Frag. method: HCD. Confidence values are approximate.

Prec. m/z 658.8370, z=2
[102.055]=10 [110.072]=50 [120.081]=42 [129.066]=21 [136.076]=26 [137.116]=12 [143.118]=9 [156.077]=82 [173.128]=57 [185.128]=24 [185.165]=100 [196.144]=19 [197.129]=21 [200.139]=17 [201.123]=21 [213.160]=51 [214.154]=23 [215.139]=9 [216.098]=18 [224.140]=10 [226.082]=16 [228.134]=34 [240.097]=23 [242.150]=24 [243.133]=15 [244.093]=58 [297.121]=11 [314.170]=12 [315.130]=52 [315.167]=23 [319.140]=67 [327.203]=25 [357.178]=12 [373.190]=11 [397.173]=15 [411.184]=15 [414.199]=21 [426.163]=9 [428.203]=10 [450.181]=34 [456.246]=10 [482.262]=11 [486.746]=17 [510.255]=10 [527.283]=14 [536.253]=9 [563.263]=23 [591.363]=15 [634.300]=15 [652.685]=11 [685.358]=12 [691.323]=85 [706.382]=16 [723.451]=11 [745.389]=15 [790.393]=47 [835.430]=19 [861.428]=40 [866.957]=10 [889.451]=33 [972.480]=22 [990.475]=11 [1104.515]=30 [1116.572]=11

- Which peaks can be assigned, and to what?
    156.08 y1+
  319.14 y2+
  450.18 y3+
  563.26 y4+
  634.30 y5+
  691.32 y6+
  790.39 y7+
  861.43 y8+
  990.48 y9+
  1104.52 y10+
  213.16 b2+
  327.20 b3+
  456.25 b4+
  527.28 b5+
  510.26 b5-NH3+
  185.17 a2+
  129.07 internal-GA
  185.13 internal-AL
  200.14 internal-LN-CO
  216.10 internal-NE-CO
  226.08 internal-NE-H2O
  228.13 internal-LN
  242.15 internal-GAL
  244.09 internal-NE
  297.12 internal-NEA-H2O
  315.13 internal-NEA
  357.18 internal-LNE
  373.19 internal-GALM
  414.20 internal-NEAV
  102.06 immonium E
  110.07 immonium H
  136.08 immonium Y

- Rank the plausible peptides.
  VLNEAVGALMYH (99%)